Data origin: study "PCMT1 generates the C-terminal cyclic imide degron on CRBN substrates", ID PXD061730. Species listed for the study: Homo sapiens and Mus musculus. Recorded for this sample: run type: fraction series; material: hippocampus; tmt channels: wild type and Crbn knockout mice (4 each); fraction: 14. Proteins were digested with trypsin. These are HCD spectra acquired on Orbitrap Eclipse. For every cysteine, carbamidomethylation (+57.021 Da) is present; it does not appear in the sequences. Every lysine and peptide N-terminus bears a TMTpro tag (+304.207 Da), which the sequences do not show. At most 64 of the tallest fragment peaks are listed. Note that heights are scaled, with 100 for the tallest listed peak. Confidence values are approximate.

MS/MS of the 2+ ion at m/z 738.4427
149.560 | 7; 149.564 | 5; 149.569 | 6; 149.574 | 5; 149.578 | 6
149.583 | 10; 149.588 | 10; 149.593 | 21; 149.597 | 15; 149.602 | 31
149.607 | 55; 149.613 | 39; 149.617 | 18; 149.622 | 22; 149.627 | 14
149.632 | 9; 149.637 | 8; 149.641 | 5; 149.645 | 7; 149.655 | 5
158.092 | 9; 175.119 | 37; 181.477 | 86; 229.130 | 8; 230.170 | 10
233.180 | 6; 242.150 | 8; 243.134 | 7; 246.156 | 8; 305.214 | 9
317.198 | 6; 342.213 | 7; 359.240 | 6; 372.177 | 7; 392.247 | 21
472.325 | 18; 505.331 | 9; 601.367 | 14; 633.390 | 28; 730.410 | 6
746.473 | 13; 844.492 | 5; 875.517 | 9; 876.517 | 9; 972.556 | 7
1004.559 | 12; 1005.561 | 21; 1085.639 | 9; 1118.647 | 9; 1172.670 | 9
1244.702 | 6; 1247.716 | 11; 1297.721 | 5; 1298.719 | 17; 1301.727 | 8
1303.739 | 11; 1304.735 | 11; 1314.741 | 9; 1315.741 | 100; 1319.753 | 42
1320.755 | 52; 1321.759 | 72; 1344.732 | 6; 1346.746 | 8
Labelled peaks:
175.12  y1
633.39  b3
392.25  b1
472.33  y4
601.37  y5
746.47  b4
1004.56  b6
505.33  b2
876.52  b5 iso1
305.21  whole tag
875.52  b5
158.09  y1-NH3
246.16  y2
229.13  y2-NH3
342.21  y3-NH3
359.24  y3
730.41  y6
Peptide matches:
#1 SLQLEELLAR: confident, 99%
Monoisotopic mass: 1474.8680 Da; Explained intensity: 21%; Backbone bonds with an ion: 9 of 9; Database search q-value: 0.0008; Stretches of unproven order: none